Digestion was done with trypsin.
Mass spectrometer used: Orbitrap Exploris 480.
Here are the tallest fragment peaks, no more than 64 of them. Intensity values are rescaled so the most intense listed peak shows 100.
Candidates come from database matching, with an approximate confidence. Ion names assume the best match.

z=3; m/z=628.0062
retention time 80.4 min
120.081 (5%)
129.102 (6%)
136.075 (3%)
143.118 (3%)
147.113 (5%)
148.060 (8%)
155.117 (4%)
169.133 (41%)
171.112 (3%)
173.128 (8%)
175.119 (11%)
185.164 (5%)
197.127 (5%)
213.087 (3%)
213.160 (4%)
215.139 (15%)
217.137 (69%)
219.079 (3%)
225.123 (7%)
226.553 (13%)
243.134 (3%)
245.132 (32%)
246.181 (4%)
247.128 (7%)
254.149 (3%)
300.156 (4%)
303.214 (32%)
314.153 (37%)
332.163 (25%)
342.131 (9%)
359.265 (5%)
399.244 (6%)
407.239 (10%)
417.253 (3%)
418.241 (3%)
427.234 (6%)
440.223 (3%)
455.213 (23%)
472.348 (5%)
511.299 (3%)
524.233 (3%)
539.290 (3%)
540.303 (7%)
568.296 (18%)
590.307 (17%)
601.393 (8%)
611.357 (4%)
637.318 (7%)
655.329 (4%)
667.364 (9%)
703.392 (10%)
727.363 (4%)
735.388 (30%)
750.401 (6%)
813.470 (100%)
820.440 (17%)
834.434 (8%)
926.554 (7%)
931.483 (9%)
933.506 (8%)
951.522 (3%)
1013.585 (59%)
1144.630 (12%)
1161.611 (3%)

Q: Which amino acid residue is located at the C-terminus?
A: R, that is, arginine.

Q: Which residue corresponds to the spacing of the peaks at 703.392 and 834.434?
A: The residue mass of methionine (M) is 131.040, which matches the gap of 131.042.

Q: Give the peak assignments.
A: 175.119 -> y1 | 590.307 -> y5 | 703.392 -> y6 | 834.434 -> y7 | 931.483 -> y8 | 735.388 -> y13++ | 820.440 -> y15++ | 243.134 -> b2 | 300.156 -> b3 | 951.522 -> b9 | 225.123 -> b2-H2O | 933.506 -> b9-H2O | 1161.611 -> b11-H2O | 215.139 -> a2

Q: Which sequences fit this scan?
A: ELGLPARDVPMIGMINR
How sure: secure, 99%

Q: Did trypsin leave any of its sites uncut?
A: After R7; 1 in total.

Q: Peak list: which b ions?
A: b2, b3 and b9.

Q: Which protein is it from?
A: Glycogen synthase (glgA, H9UAQ9), residues 290 to 306.

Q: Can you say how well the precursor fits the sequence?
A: Against the calculated m/z of 628.0061, the error is +0.2 ppm.